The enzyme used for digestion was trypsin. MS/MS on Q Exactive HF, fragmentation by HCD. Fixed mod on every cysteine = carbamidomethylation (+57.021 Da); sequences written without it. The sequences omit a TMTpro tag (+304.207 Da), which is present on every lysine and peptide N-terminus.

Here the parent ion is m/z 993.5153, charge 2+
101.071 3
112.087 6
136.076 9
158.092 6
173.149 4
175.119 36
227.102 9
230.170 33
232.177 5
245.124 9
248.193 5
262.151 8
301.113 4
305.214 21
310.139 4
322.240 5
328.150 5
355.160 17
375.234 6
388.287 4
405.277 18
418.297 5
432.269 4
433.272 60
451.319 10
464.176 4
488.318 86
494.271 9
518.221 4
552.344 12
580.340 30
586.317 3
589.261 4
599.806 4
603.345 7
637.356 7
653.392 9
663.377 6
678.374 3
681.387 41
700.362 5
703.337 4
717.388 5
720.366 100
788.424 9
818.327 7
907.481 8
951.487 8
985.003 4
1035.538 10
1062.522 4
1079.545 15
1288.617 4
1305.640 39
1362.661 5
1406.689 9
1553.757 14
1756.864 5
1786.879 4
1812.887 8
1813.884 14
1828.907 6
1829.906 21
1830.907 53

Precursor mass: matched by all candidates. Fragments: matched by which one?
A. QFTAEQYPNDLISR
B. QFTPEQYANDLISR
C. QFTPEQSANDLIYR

B
b and y ions matched to peaks: 12 for A, 17 for B and 11 for C.

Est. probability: 99%
Peak annotations: y4 488.32 | b1 433.27 | b3 681.39 | y11 1305.64 | y1 175.12 | b2 580.34 | tag ion 305.21 | a1 405.28 | int PEQ 355.16 | y9 1079.55 | y13 1553.76 | a2 552.34 | b6 1035.54 | int PE 227.10 | y2-17 245.12 | y7 788.42 | Y immonium 136.08 | y12 1406.69 | a3 653.39 | y2 262.15 | b5 907.48 | y8 951.49 | y5 603.35 | y1-17 158.09 | y3 375.23 | b3-18 663.38 | R-17 immonium 112.09 | int TPE 328.15 | y6 717.39 | y6-17 700.36 | y9-17 1062.52 | int PEQYA 589.26 | int YAND 464.18 | int PEQY 518.22 | y11-17 1288.62 | int TPE-18 310.14 | int AND 301.11 | prec-17^2+ 985.00 | Q immonium 101.07 | y5-17 586.32